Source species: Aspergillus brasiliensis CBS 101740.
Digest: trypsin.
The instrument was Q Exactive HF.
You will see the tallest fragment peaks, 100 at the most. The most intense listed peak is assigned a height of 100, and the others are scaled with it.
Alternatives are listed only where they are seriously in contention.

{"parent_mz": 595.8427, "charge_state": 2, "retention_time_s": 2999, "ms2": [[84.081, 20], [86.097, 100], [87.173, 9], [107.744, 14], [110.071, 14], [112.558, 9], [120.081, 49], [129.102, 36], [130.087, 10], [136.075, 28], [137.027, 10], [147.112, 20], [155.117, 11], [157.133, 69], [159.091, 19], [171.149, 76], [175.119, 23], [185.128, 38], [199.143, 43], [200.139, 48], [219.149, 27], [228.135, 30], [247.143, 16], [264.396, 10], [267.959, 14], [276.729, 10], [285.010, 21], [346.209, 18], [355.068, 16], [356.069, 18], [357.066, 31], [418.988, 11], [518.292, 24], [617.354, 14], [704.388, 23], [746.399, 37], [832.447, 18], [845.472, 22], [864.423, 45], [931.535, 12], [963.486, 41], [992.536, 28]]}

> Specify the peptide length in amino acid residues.
11 residues long.

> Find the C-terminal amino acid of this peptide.
K (lysine).

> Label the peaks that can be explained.
147.112: y1 +K | 518.292: y5 | 746.399: y7 +ID | 845.472: y8 +V | 992.536: y9 +F | 199.143: b2 +VV | 346.209: b3 +F | 129.102: y1-H2O | 130.087: y1-NH3 | 171.149: a2 | 84.081: K-NH3 immonium | 86.097: L/I immonium | 120.081: F immonium

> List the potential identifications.
VVFVIDQGVSK, confident
Likely co-fragmented peptide: NLVC(+57.02)SDLLTR [z=2] - 175.119: y1 | 228.135: b2 | 617.354: y5 | 704.388: y6 | 864.423: y7 | 963.486: y8